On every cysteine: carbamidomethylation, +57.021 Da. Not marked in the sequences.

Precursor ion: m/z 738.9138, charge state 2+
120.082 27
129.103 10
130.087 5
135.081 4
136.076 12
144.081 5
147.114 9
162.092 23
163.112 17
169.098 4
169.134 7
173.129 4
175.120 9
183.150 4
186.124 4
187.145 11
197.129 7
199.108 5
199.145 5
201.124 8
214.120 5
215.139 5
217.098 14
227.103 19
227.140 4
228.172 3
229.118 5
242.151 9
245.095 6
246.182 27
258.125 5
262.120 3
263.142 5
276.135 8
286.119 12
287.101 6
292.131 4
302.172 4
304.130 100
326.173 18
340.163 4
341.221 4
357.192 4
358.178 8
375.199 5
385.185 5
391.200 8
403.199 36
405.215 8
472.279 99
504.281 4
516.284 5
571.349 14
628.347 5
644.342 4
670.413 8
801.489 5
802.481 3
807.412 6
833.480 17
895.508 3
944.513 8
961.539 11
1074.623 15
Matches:
1. (ac)-FNVLQYVVPEVK - strong
Calculated mass: 1475.8024 Da
Precursor mass error: +7.2 ppm
Matched intensity: 82%
Bond coverage: 9 of 11
Organism: Homo sapiens
Neutral mass: 1475.813 Da
Peak assignments: 120.082 is Imm-F, 129.103 is y1-H2O, 130.087 is y1-NH3, 136.076 is Imm-Y, 147.114 is y1, 162.092 is a1, 169.134 is internal-VP-CO, 186.124 is internal-NV-CO, 197.129 is internal-VP, 199.108 is internal-PE-CO, 199.145 is internal-VV, 201.124 is internal-EV-CO, 214.120 is internal-NV, 227.103 is internal-PE, 228.172 is y2-H2O, 229.118 is internal-EV, 242.151 is internal-LQ, 246.182 is y2, 263.142 is internal-YV, 276.135 is a2, 286.119 is b2-H2O, 287.101 is b2-NH3, 292.131 is internal-QY, 304.130 is b2, 326.173 is internal-VPE, 341.221 is internal-VLQ, 385.185 is b3-H2O, 391.200 is internal-QYV, 403.199 is b3, 405.215 is internal-LQY, 472.279 is y4, 504.281 is internal-VLQY, 516.284 is b4, 571.349 is y5, 644.342 is b5, 670.413 is y6, 807.412 is b6, 833.480 is y7, 944.513 is y8-NH3, 961.539 is y8, 1074.623 is y9

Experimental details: The origin of the sample is Homo sapiens. Sample details: strain: HEK293T; material: nuclear extract; genotype: overexpression of HA-tagged ALKBH5; treatment: anti-HA affinity purification (bait HA-ALKBH5); medium: DMEM with 10% fetal bovine serum; extract: anti-HA immunoprecipitate, in-gel. The protein sample was treated with trypsin for digestion. Instrument: Q Exactive, HCD.